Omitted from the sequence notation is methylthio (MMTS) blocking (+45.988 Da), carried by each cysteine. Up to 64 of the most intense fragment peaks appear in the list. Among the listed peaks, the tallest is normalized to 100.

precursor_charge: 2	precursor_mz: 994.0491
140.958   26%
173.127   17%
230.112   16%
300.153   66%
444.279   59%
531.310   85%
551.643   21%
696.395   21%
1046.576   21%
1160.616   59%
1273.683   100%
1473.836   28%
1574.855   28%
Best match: IGELTTVINTTEAISPSLK [very likely]
Modifications: none; Monoisotopic mass: 1986.0885 Da; Share of listed intensity explained: 85%; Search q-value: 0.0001; Protein: K(+)/H(+) antiporter 1 (KHA1, P40309); Protein positions: 478-496; Residues the ladder does not order: I1-E3, T6-V7, T10-I14, P16-K19
Peak labels: 300.15 = b3, 444.28 = y4, 531.31 = y5, 696.40 = b7-H2O, 1046.58 = y10, 1160.62 = y11, 1273.68 = y12, 1473.84 = y14, 1574.86 = y15

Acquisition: The sample material stems from Saccharomyces cerevisiae. Proteolysis was carried out with trypsin. Mass spectrometer used: Q Exactive.